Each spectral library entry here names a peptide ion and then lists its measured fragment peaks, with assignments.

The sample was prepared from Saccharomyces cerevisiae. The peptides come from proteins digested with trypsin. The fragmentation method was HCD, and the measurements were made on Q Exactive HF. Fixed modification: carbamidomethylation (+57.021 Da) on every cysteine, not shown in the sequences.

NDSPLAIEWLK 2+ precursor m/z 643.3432
110.072 : 178,
120.081 : 453,
129.103 : 463 = y1-H2O,
130.065 : 76,
130.087 : 173 = y1-NH3,
136.076 : 411,
143.118 : 130,
147.113 : 275 = y1,
157.061 : 73,
157.097 : 216,
157.134 : 76,
159.092 : 244 = imm. W,
171.113 : 89,
173.129 : 104,
175.119 : 239,
183.113 : 89,
183.149 : 310,
184.072 : 168,
185.056 : 114,
185.093 : 108,
185.128 : 70,
187.107 : 71,
197.129 : 80,
199.108 : 97,
199.181 : 173,
200.140 : 112,
201.124 : 184,
202.083 : 237 = a2,
211.144 : 205,
212.067 : 76 = b2-H2O,
213.051 : 288 = b2-NH3,
215.138 : 134,
216.098 : 69,
225.160 : 85,
227.102 : 140,
227.176 : 70,
228.134 : 125,
229.118 : 98,
230.077 : 999 = b2,
242.186 : 70 = y2-H2O,
243.134 : 121,
260.197 : 129 = y2,
270.181 : 424,
272.124 : 108,
272.175 : 72,
280.165 : 97 = int SPL-H2O,
282.072 : 86,
282.180 : 192 = int PLA,
286.140 : 82,
298.175 : 69 = int SPL,
299.098 : 137 = b3-H2O,
300.082 : 135 = b3-NH3,
314.172 : 71 = int AIE,
317.109 : 228 = b3,
326.172 : 89,
337.151 : 392,
369.216 : 76 = int SPLA,
395.266 : 71 = int PLAI,
399.224 : 85,
408.225 : 129,
429.210 : 108,
436.220 : 120,
439.232 : 79,
446.278 : 274 = y3,
456.257 : 383,
458.235 : 77,
485.294 : 291 = y8++,
500.252 : 92 = int AIEW,
515.331 : 192,
524.309 : 191 = int PLAIE,
557.306 : 84 = y4-H2O,
566.364 : 69,
569.339 : 103,
575.320 : 325 = y4,
586.332 : 441,
611.349 : 72,
613.338 : 90,
670.391 : 261 = y5-H2O,
688.405 : 333 = y5,
710.391 : 207 = int PLAIEW,
714.403 : 117,
745.385 : 95,
759.443 : 717 = y6,
773.418 : 296,
797.425 : 89,
813.459 : 76,
814.459 : 85,
823.471 : 105,
833.454 : 405,
872.529 : 329 = y7,
884.447 : 102,
902.459 : 724,
932.528 : 118,
969.578 : 958 = y8,
999.486 : 106,
1000.488 : 126,
1015.542 : 340,
1056.610 : 312 = y9,
1128.635 : 77,
1181.610 : 69
Chance of being right: 99%

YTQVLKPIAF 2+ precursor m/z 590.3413
101.071 : 269 = imm. Q,
102.055 : 54,
104.053 : 75,
110.072 : 278,
120.081 : 692 = imm. F,
129.102 : 487,
130.065 : 58,
130.086 : 106,
136.063 : 52,
136.076 : 999 = imm. Y,
147.113 : 148,
150.058 : 111,
157.097 : 55,
159.076 : 46,
159.092 : 200,
159.113 : 66,
166.086 : 451 = y1,
169.097 : 45,
169.134 : 40,
170.060 : 38,
172.071 : 86,
173.129 : 139,
175.121 : 70,
183.114 : 67,
183.149 : 330,
185.092 : 58,
185.165 : 39,
187.108 : 105,
187.144 : 62,
192.102 : 276,
197.128 : 58,
199.180 : 70,
200.140 : 138,
201.123 : 180,
202.086 : 40,
203.101 : 59,
205.098 : 41,
211.144 : 305,
211.776 : 74,
213.087 : 160,
215.103 : 43,
215.139 : 99,
217.134 : 48,
218.151 : 39,
221.128 : 174,
227.175 : 50,
228.135 : 114,
229.118 : 115,
230.082 : 43,
230.114 : 134,
231.115 : 57,
233.165 : 88,
237.123 : 498 = y2,
242.187 : 117,
245.129 : 52,
247.107 : 94 = b2-H2O,
249.124 : 169,
251.105 : 88,
253.093 : 54,
255.149 : 37,
261.160 : 54,
265.119 : 116 = b2,
272.178 : 73,
278.114 : 48,
282.181 : 159 = int PIA,
284.162 : 45,
286.138 : 49,
309.140 : 42,
312.155 : 537,
323.209 : 39,
325.188 : 50,
326.171 : 234,
329.183 : 85 = int TQV,
330.166 : 132,
334.145 : 40,
339.240 : 59 = int LKP,
341.217 : 58 = int QVL,
344.200 : 52,
352.161 : 43,
352.745 : 42,
367.237 : 41,
375.166 : 144 = b3-H2O,
376.187 : 84,
393.177 : 91 = b3,
396.224 : 79,
397.244 : 195,
410.277 : 104 = int KPIA,
425.240 : 160,
431.229 : 46,
447.261 : 310 = y4,
449.282 : 104,
459.221 : 110,
477.235 : 218,
492.246 : 69 = b4,
517.301 : 63,
546.308 : 110,
575.355 : 114 = y5,
688.440 : 95 = y6,
787.511 : 74 = y7,
898.554 : 44
Chance of being right: 99%

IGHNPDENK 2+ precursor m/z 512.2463
101.071 : 56,
102.055 : 245 = imm. E,
104.053 : 71,
105.066 : 51,
110.072 : 999 = imm. H,
115.087 : 48,
120.066 : 388,
120.081 : 303,
129.066 : 51,
129.102 : 968 = y1-H2O,
130.050 : 49,
130.087 : 316 = y1-NH3,
136.076 : 198,
138.066 : 54,
141.066 : 43,
141.102 : 63,
143.118 : 52 = a2,
145.061 : 122,
147.113 : 406 = y1,
155.082 : 43,
157.097 : 63,
159.077 : 44,
167.094 : 71 = int GH-CO,
171.113 : 64 = b2,
173.056 : 100,
173.092 : 124,
175.119 : 155,
178.062 : 43,
181.061 : 49,
185.093 : 53 = int PD-CO,
187.072 : 43,
191.103 : 82,
195.088 : 256 = int GH,
198.088 : 50,
199.072 : 60,
201.087 : 55,
201.124 : 55,
207.089 : 69,
209.093 : 55,
212.103 : 56 = int NP,
212.278 : 55,
213.085 : 82 = int PD,
217.080 : 65 = int DE-CO,
218.150 : 66,
224.114 : 51 = int HN-CO,
226.082 : 62 = int EN-H2O,
226.119 : 198,
235.082 : 52,
244.092 : 68 = int EN,
244.129 : 80 = y2-NH3,
245.077 : 50 = int DE,
252.109 : 349 = int HN,
261.156 : 256 = y2,
284.125 : 42,
285.629 : 61,
290.161 : 84 = b3-H2O,
291.121 : 46,
308.171 : 332 = b3,
309.130 : 157 = int GHN,
310.176 : 80,
342.132 : 49 = int PDE,
350.151 : 53 = y6-NH3++,
364.146 : 57,
372.188 : 101 = y3-H2O,
390.196 : 116 = y3,
394.220 : 92 = a4,
422.214 : 239 = b4,
427.193 : 246 = y7++,
432.677 : 54,
455.704 : 202 = y8++,
456.175 : 95 = int NPDE,
457.160 : 55,
500.246 : 43,
505.228 : 55 = y4,
507.238 : 99,
519.276 : 76,
555.252 : 46,
572.307 : 68,
584.267 : 45 = y5-H2O,
585.257 : 53 = y5-NH3,
602.277 : 471 = y5,
612.265 : 79,
638.271 : 61,
643.335 : 46,
648.318 : 58,
668.278 : 66,
683.295 : 50,
699.292 : 95 = y6-NH3,
716.320 : 269 = y6,
719.352 : 90,
726.372 : 55,
727.279 : 84,
739.320 : 45,
745.329 : 58 = b7-H2O,
763.341 : 59 = b7,
790.393 : 47,
802.356 : 84,
877.397 : 47,
910.399 : 63 = y8,
925.426 : 58
Chance of being right: 99%

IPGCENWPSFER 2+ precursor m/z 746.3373
110.072 : 146,
116.071 : 63,
120.081 : 104 = imm. F,
127.087 : 32 = int PG-CO,
129.102 : 174,
130.065 : 35,
130.086 : 63,
133.043 : 53 = imm. C(cam),
136.076 : 157,
143.081 : 48,
143.118 : 33,
144.081 : 104,
147.113 : 100,
155.082 : 80 = int PG,
157.097 : 54 = int PS-CO,
159.076 : 36,
159.092 : 111 = imm. W,
159.113 : 35,
161.092 : 42,
171.077 : 57,
171.113 : 70,
173.129 : 140,
175.119 : 165 = y1,
182.863 : 32,
183.113 : 38,
183.149 : 106 = a2,
185.092 : 46 = int PS,
187.108 : 42,
189.087 : 49,
197.128 : 39,
199.108 : 84,
200.139 : 47,
201.124 : 112,
211.144 : 55 = b2,
215.138 : 38,
216.098 : 43 = int EN-CO,
216.134 : 90,
227.102 : 96,
229.118 : 49,
243.135 : 32,
244.094 : 53 = int EN,
244.129 : 44,
244.166 : 42,
246.182 : 36,
247.108 : 38,
270.145 : 33,
287.117 : 45,
288.203 : 33,
294.181 : 35,
304.162 : 46 = y2,
315.112 : 100 = int PGC,
326.172 : 33,
328.151 : 46,
355.158 : 33,
444.157 : 137 = int PGCE,
451.228 : 35 = y3,
451.549 : 35,
470.249 : 34,
472.275 : 40,
502.234 : 33,
513.177 : 56,
514.300 : 99,
538.261 : 84 = y4,
541.168 : 62,
546.289 : 87,
558.195 : 80 = int PGCEN,
613.329 : 34,
618.291 : 51 = y5-NH3,
635.315 : 901 = y5,
655.412 : 34,
680.791 : 46 = y11-H2O++,
681.280 : 75 = y11-NH3++,
689.797 : 999 = y11++,
699.254 : 42,
714.333 : 31,
716.275 : 58,
727.247 : 72,
729.351 : 34,
731.366 : 32,
732.374 : 36,
737.341 : 36,
744.274 : 92 = int PGCENW,
821.396 : 254 = y6,
825.355 : 37,
829.371 : 41,
906.437 : 50,
935.438 : 265 = y7,
952.448 : 33,
956.458 : 33,
970.481 : 31,
971.482 : 35,
972.485 : 45,
1039.478 : 39,
1064.480 : 192 = y8,
1071.539 : 33,
1224.514 : 95 = y9,
1273.596 : 38,
1281.535 : 495 = y10,
1378.587 : 109 = y11,
1382.914 : 34
Chance of being right: 99%

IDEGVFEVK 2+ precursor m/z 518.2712
110.072 : 33,
112.885 : 17,
120.081 : 131 = imm. F,
127.087 : 47,
129.102 : 136 = y1-H2O,
130.050 : 13,
130.086 : 35 = y1-NH3,
130.920 : 14,
136.076 : 42,
141.102 : 20,
143.118 : 125,
147.077 : 24,
147.113 : 84 = y1,
153.647 : 15,
157.098 : 34,
157.134 : 17,
159.077 : 14,
159.092 : 38,
166.087 : 17,
169.099 : 36,
169.134 : 539,
170.061 : 14,
171.113 : 28,
173.129 : 123,
175.119 : 27,
182.853 : 13,
183.113 : 78,
187.071 : 16,
187.108 : 15,
197.129 : 999,
199.108 : 16,
201.124 : 189 = a2,
211.144 : 13,
215.139 : 16,
217.081 : 17,
226.155 : 74,
228.170 : 15 = y2-H2O,
229.118 : 162 = b2,
232.140 : 14,
240.134 : 37,
245.078 : 24,
246.181 : 99 = y2,
254.150 : 200,
258.146 : 16,
265.154 : 107,
273.144 : 14,
273.177 : 13,
277.118 : 68,
279.170 : 17,
286.140 : 26 = int EGV,
302.099 : 39 = int DEG,
311.173 : 16,
316.165 : 14,
325.225 : 26,
344.196 : 21,
345.741 : 16,
353.219 : 37,
357.216 : 38 = y3-H2O,
358.162 : 13 = b3,
359.208 : 23,
362.208 : 820,
373.174 : 26,
375.227 : 39 = y3,
376.186 : 37 = int VFE,
387.202 : 25,
401.167 : 36 = int DEGV,
405.176 : 13,
415.191 : 20,
433.208 : 43 = int EGVF,
439.281 : 16,
447.260 : 24,
451.582 : 22,
522.293 : 117 = y4,
531.308 : 32,
532.284 : 13,
534.251 : 15,
544.242 : 18,
548.234 : 15,
555.386 : 34,
562.253 : 26,
614.649 : 19,
621.357 : 26 = y5,
649.284 : 14,
654.375 : 13,
660.346 : 36,
677.273 : 39,
678.384 : 139 = y6,
709.352 : 19,
749.419 : 34,
776.346 : 13,
789.418 : 52 = y7-H2O,
807.425 : 195 = y7,
818.459 : 13,
836.473 : 81,
865.547 : 40,
885.092 : 22,
886.447 : 15,
904.449 : 27 = y8-H2O,
922.453 : 384 = y8,
922.775 : 14
Chance of being right: 99%

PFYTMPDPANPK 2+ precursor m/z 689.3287
101.071 : 39,
102.055 : 34,
104.053 : 34 = imm. M,
110.072 : 53,
120.081 : 159 = imm. F,
129.102 : 125 = y1-H2O,
130.087 : 49 = y1-NH3,
133.043 : 25,
136.076 : 191 = imm. Y,
147.113 : 106 = y1,
157.097 : 20,
157.134 : 60,
159.076 : 31,
159.092 : 75,
169.097 : 51 = int PA,
171.113 : 20,
173.129 : 39,
175.119 : 33,
178.064 : 21,
183.149 : 27,
185.092 : 28 = int PD-CO,
185.129 : 29,
186.124 : 31,
187.144 : 28,
197.128 : 22,
199.180 : 31,
200.139 : 20,
201.124 : 38,
205.099 : 19 = int TM-CO,
211.108 : 25,
211.144 : 28,
213.087 : 56 = int PD,
215.140 : 31,
217.134 : 925 = a2,
226.155 : 56 = y2-H2O,
227.176 : 22,
228.134 : 76,
233.095 : 22 = int TM,
237.124 : 26 = int YT-CO,
244.092 : 21,
244.166 : 263 = y2,
245.128 : 782 = b2,
247.108 : 32 = int YT-H2O,
255.146 : 31,
256.092 : 33,
265.118 : 81 = int YT,
274.104 : 24,
279.134 : 55,
283.141 : 324 = int PAN,
288.119 : 19,
289.095 : 20,
296.159 : 23,
311.138 : 41 = int FY,
313.187 : 23,
341.183 : 80 = y3-NH3,
346.176 : 29,
355.160 : 23,
357.177 : 27,
358.209 : 142 = y3,
369.693 : 29 = y7++,
378.149 : 28,
380.194 : 35 = a3,
381.177 : 51 = int PDPA,
394.174 : 52,
398.161 : 19,
408.192 : 215 = b3,
412.181 : 55,
464.221 : 22,
465.214 : 26,
478.192 : 69,
481.245 : 25 = a4,
491.229 : 205 = b4-H2O,
495.219 : 194 = int PDPAN,
509.239 : 163 = b4,
510.251 : 26,
512.231 : 19,
520.254 : 19,
526.299 : 999 = y5,
546.271 : 27,
564.282 : 88,
622.272 : 70 = b5-H2O,
626.258 : 42,
640.277 : 40 = b5,
641.320 : 34 = y6,
720.366 : 25 = y7-H2O,
721.356 : 56 = y7-NH3,
727.308 : 23,
738.378 : 542 = y7,
844.463 : 97,
852.377 : 24,
869.417 : 132 = y8,
871.479 : 24,
890.374 : 24,
934.470 : 21,
943.525 : 26,
970.465 : 174 = y9,
1052.522 : 23,
1115.535 : 21,
1133.532 : 214 = y10,
1280.602 : 51 = y11
Chance of being right: 99%